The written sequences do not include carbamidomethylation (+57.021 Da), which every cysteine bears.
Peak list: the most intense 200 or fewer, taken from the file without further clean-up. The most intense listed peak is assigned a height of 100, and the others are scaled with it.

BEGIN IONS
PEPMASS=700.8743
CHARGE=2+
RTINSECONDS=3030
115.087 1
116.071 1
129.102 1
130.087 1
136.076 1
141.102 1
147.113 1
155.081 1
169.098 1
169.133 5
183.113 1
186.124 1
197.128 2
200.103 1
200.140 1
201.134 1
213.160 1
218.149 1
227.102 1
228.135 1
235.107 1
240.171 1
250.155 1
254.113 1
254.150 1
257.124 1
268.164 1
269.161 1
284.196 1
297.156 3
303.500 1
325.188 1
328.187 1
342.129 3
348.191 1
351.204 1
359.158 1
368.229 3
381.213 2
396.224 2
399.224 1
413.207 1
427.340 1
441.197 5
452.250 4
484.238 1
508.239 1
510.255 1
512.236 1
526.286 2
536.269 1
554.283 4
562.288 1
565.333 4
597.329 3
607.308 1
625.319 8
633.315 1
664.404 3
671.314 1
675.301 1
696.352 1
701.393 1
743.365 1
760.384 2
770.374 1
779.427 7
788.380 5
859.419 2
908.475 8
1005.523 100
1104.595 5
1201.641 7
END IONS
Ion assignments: 147.11 [y1 +K], 218.15 [y2 +A], 381.21 [y3 +Y], 452.25 [y4 +A], 565.33 [y5 +L], 664.40 [y6 +V], 779.43 [y7 +D], 908.48 [y8 +E], 1005.52 [y9 +P], 1104.60 [y10 +V], 1201.64 [y11 +P], 200.10 [b3 +AGA], 297.16 [b4 +P], 396.22 [b5 +V], 129.10 [y1-H2O], 130.09 [y1-NH3], 200.14 [y2-H2O], 269.16 [a4], 368.23 [a5], 141.10 [int AP-CO], 169.10 [int AP], 169.13 [int PV-CO], 197.13 [int PV], 213.16 [int VL], 227.10 [int PE], 235.11 [int AY], 268.16 [int APV], 284.20 [int VLA], 325.19 [int GAPV], 328.19 [int DVL], 342.13 [int PED], 348.19 [int LAY], 399.22 [int DVLA], 441.20 [int VPED], 554.28 [int PEDVL], 625.32 [int PEDVLA], 136.08 [imm. Y]
Proposed sequence: AGAPVPEDVLAYAK (prob. 0.99)
Molecular formula: C64H101N15O20
Calculated mass: 1399.7347 Da
Mass error: -0.5 ppm
Backbone bonds with an ion: 11 of 13
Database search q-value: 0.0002
Taxon: Chlamydomonas reinhardtii
Observed mass: 1399.734 Da
Residues the ladder does not order: A1-A3

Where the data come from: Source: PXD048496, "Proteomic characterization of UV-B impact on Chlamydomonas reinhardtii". The specimen is from Chlamydomonas reinhardtii. The study examines how UV-B exposure changes the proteome of the green alga Chlamydomonas reinhardtii, with attention to photoprotection and light-harvesting complex proteins. Cells were exposed to UV-B or kept under a UV-B-blocking filter, both under dim white light, for 16 h, in three biological replicates each. Conditions of this sample: material: cells, membrane-enriched pellet; treatment: UV-B; time: 16 h; medium: High Salt Medium. Proteolysis: trypsin. Acquisition instrument: Q Exactive HF.